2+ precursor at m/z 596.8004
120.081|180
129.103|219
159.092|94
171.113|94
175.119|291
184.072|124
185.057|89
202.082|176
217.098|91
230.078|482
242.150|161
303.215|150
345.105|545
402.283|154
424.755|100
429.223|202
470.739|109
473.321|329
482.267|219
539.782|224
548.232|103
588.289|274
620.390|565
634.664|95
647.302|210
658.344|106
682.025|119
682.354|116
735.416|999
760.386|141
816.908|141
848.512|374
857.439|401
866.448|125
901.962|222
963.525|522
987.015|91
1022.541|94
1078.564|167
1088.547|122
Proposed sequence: NDDLDFAVKR
Assignment confidence: very likely, 90%
Precursor error: -1.8 ppm
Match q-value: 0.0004
Protein match: Replication protein A (rpa, Q6LYF9)
Protein positions: 617-626
Taxon: Methanococcus maripaludis
Measured neutral mass: 1191.586 Da
Matched peaks: 175.12 [y1], 303.22 [y2], 402.28 [y3], 473.32 [y4], 620.39 [y5], 735.42 [y6], 424.76 [y7 2+], 963.53 [y8], 482.27 [y8 2+], 1078.56 [y9], 539.78 [y9 2+], 230.08 [b2], 345.11 [b3], 202.08 [a2], 588.29 [parent-NH3 2+], 171.11 [internal AV], 120.08 [F immonium]

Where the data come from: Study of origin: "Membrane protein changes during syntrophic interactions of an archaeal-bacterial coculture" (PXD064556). The study's record names Nitratidesulfovibrio vulgaris str. Hildenborough and Methanococcus maripaludis S2. Experimental condition: treatment: monoculture; material: whole cells; medium: CCMA medium, anaerobic, 37 °C; time: stationary phase. The protease used was trypsin. Fragmentation was carried out by HCD, with Orbitrap Exploris 480 as the instrument.